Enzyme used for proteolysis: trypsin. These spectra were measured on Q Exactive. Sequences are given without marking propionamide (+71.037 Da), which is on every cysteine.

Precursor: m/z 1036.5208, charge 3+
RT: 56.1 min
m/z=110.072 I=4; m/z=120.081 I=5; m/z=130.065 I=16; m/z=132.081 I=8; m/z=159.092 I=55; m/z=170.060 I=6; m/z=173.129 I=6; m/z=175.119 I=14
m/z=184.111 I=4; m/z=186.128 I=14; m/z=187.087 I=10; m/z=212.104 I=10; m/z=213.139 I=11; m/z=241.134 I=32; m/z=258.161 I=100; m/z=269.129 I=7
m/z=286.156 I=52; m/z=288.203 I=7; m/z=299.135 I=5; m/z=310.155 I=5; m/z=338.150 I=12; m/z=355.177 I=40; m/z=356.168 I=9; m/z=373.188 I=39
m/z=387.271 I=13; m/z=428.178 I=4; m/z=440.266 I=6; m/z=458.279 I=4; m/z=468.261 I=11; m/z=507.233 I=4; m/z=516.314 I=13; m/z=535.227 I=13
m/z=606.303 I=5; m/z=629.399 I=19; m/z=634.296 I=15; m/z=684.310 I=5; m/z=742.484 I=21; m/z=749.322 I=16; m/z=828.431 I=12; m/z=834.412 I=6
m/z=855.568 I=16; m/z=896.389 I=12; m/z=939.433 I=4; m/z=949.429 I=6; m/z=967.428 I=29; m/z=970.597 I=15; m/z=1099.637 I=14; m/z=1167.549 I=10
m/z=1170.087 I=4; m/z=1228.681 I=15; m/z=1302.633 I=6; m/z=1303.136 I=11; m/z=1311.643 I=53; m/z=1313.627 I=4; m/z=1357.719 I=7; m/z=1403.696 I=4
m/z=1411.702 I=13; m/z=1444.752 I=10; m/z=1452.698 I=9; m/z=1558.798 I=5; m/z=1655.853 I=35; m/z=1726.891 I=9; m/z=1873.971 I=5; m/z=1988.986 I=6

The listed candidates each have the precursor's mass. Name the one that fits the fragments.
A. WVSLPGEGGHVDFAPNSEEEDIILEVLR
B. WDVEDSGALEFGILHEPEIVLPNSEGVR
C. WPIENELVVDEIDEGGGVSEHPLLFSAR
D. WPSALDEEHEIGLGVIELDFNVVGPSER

WVSLPGEGGHVDFAPNSEEEDIILEVLR, candidate A.

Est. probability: 99%
Fragment ions: 110.072: imm H; 120.081: imm F; 159.092: imm W; 175.119: y1; 184.111: internal PN-CO; 212.104: internal PN; 258.161: a2; 286.156: b2; 288.203: y2; 299.135: internal PNS; 355.177: b3-H2O; 373.188: b3; 387.271: y3; 428.178: internal PNSE; 468.261: b4-H2O; 516.314: y4; 535.227: internal PGEGGH; 629.399: y5; 742.484: y6; 828.431: y14^2+; 855.568: y7; 970.597: y8; 1099.637: y9; 1170.087: y21^2+; 1228.681: y10; 1302.633: y24-H2O^2+; 1303.136: y24-NH3^2+; 1311.643: y24^2+; 1357.719: y11; 1411.702: y26^2+; 1444.752: y12; 1452.698: b14; 1558.798: y13; 1655.853: y14; 1726.891: y15; 1873.971: y16; 1988.986: y17